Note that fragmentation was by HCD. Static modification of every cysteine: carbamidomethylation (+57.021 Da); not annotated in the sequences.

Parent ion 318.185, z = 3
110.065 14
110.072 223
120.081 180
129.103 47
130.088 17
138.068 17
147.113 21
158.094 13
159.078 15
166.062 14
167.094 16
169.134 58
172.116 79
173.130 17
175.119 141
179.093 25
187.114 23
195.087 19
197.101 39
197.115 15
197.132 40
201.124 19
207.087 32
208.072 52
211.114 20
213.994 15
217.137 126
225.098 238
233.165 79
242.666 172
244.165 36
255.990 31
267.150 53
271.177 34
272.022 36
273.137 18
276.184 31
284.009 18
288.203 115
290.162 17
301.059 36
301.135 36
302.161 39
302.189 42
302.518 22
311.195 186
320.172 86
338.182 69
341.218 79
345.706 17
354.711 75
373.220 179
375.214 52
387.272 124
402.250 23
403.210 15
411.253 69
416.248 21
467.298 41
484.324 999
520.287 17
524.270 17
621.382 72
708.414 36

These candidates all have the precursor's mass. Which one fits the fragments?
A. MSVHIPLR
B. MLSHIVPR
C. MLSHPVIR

C, i.e. MLSHPVIR.

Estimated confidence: almost certain, 99%
Peak identities: 110.072 is immonium H | 158.094 is y1-NH3 | 173.130 is internal LS-CO | 175.119 is y1 | 201.124 is internal LS | 207.087 is internal SH-H2O | 217.137 is a2 | 225.098 is internal SH | 242.666 is y4^2 | 271.177 is y2-NH3 | 288.203 is y2 | 311.195 is y5^2 | 320.172 is internal LSH-H2O | 338.182 is internal LSH | 345.706 is y6-H2O^2 | 354.711 is y6^2 | 387.272 is y3 | 402.250 is y7-H2O^2 | 411.253 is y7^2 | 467.298 is y4-NH3 | 484.324 is y4 | 621.382 is y5 | 708.414 is y6